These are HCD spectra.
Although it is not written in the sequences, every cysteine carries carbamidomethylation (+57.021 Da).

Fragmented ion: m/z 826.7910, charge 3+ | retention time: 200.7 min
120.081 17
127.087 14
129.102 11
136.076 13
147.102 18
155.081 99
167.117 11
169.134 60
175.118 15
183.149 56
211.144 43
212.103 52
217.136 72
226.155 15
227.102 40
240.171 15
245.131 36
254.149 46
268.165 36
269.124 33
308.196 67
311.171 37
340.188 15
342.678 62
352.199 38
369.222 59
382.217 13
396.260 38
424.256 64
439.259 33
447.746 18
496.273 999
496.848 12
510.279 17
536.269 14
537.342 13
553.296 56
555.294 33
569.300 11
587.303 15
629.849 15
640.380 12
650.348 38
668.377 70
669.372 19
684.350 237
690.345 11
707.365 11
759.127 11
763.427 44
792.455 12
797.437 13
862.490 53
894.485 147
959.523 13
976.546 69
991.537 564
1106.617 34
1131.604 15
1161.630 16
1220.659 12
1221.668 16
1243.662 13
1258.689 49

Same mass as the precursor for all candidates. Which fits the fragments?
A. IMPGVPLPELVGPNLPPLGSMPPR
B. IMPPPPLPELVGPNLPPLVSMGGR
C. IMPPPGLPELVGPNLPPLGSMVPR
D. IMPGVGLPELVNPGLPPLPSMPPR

Answer: D (IMPGVGLPELVNPGLPPLPSMPPR).

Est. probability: 99%
Peak labels:
mz,ion
175.118,y(1)
369.222,y(3)
587.303,y(5)
684.350,y(6)
342.678,y(6)++
797.437,y(7)
447.746,y(8)++
991.537,y(9)
496.273,y(9)++
1161.630,y(11)
1258.689,y(12)
629.849,y(12)++
245.131,b(2)
555.294,b(6)
668.377,b(7)
894.485,b(9)
1106.617,b(11)
1220.659,b(12)
352.199,y(3)-NH3
217.136,a(2)
640.380,a(7)
127.087,PG-CO internal
155.081,PG internal
183.149,LP-CO internal
211.144,LP internal
212.103,NP internal
227.102,PE internal
254.149,PGV internal
268.165,GLP internal
269.124,NPG internal
308.196,LPP internal
311.171,VNP internal
340.188,LPE internal
424.256,LVNP internal
553.296,PELVN internal
650.348,PELVNP internal
1221.668,b(12) iso1